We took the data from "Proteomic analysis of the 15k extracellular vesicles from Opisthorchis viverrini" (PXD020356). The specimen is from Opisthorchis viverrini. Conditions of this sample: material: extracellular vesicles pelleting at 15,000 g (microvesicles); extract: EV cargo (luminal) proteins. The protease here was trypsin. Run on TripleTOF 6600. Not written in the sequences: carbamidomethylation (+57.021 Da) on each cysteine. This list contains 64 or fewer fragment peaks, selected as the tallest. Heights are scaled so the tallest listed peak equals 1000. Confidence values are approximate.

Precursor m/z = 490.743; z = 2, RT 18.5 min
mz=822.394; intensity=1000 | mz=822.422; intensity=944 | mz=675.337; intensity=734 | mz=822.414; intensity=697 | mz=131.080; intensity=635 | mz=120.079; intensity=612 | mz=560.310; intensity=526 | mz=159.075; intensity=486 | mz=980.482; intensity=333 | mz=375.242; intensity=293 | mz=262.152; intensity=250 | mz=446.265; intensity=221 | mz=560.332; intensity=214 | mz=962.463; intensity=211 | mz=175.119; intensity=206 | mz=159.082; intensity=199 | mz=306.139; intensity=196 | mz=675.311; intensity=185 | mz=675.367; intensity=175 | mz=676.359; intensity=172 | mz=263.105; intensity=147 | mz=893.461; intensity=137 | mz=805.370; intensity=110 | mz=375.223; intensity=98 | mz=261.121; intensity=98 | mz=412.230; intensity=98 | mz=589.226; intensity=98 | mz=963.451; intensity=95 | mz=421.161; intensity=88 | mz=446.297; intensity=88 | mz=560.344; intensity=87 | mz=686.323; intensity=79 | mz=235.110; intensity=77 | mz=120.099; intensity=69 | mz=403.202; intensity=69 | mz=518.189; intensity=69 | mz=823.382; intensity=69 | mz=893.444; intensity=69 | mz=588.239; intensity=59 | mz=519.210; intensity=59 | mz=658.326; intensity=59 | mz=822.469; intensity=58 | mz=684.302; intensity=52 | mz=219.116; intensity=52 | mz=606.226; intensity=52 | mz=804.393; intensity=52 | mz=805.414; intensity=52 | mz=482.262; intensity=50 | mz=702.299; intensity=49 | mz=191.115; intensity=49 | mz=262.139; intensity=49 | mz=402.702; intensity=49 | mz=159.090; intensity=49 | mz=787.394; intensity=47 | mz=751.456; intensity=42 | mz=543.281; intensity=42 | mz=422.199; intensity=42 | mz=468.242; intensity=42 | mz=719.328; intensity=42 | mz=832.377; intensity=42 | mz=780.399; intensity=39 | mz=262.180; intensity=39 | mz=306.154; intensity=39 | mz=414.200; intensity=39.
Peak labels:
mz,ion
175.119,y1 +R
262.152,y2 +S
375.242,y3 +I
446.265,y4 +A
560.310,y5 +N
675.337,y6 +D
822.414,y7 +F
893.444,y8 +A
159.075,b2 +SA
306.139,b3 +F
421.161,b4 +D
719.328,b7 +NAI
543.281,y5-NH3
658.326,y6-NH3
804.393,y7-H2O
805.370,y7-NH3
402.702,y7-H2O++
403.202,y7-NH3++
518.189,b5-NH3
588.239,b6-H2O
589.226,b6-NH3
702.299,b7-NH3
131.080,a2
120.079,Imm-F
Leading candidate: SAFDNAISR
Confidence: 99%
Chemical formula: C41H65N13O15; Calculated mass: 979.4723 Da; Share of listed intensity explained: 51%; Bonds covered: 8 of 8; Species: Opisthorchis viverrini